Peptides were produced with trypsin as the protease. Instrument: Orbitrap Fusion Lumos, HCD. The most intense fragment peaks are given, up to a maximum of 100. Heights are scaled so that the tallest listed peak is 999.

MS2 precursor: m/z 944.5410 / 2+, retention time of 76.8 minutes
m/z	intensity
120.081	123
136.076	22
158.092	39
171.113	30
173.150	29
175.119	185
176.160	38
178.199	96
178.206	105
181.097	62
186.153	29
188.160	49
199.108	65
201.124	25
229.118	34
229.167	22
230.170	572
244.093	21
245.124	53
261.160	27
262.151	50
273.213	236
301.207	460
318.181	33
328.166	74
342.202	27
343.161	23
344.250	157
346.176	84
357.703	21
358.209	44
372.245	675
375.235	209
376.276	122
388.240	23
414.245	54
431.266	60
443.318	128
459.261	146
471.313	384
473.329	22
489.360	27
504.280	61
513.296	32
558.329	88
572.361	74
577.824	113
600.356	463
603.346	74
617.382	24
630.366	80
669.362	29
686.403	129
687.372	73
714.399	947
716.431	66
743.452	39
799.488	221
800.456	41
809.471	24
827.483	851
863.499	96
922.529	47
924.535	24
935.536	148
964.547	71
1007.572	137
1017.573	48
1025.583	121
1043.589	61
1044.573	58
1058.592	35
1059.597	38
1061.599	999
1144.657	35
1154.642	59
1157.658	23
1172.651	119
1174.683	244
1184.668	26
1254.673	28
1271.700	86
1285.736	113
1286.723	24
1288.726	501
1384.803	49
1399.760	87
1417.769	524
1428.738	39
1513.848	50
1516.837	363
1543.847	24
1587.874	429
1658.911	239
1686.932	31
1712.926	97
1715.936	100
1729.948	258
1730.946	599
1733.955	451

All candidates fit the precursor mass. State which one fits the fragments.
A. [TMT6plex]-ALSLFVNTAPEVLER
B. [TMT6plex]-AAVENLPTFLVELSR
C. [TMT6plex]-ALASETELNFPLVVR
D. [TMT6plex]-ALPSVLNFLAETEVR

Best fit: B
The counts of b and y ions that match are 3 for A, 26 for B, 5 for C and 5 for D.

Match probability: 99%
Assigned peaks: F immonium (120.081) | y1-NH3+ (158.092) | internal-AV (171.113) | y1+ (175.119) | internal-PT-H2O (181.097) | internal-PT (199.108) | internal-LS (201.124) | internal-VE (229.118) | intact tag (230.170) | internal-EN (244.093) | y2-NH3+ (245.124) | internal-FL (261.160) | y2+ (262.151) | a1+ (273.213) | b1+ (301.207) | internal-PTF-H2O (328.166) | internal-LVE (342.202) | internal-VEN (343.161) | a2+ (344.250) | internal-PTF (346.176) | y3-NH3+ (358.209) | b2+ (372.245) | y3+ (375.235) | a3+ (443.318) | internal-LPTF (459.261) | b3+ (471.313) | y4+ (504.280) | internal-PTFLV (558.329) | a4+ (572.361) | b4+ (600.356) | y5+ (603.346) | a5+ (686.403) | internal-PTFLVE (687.372) | b5+ (714.399) | y6+ (716.431) | a6+ (799.488) | b6-H2O+ (809.471) | b6+ (827.483) | y7+ (863.499) | b7+ (924.535) | precursor-H2O++ (935.536) | y8+ (964.547) | b8-H2O+ (1007.572) | b8+ (1025.583) | y9-H2O+ (1043.589) | y9-NH3+ (1044.573) | y9+ (1061.599) | a9+ (1144.657) | b9-H2O+ (1154.642) | y10-NH3+ (1157.658) | b9+ (1172.651) | y10+ (1174.683) | y11-NH3+ (1271.700) | b10+ (1285.736) | y11+ (1288.726) | b11+ (1384.803) | y12-H2O+ (1399.760) | y12+ (1417.769) | b12+ (1513.848) | y13+ (1516.837) | y14+ (1587.874)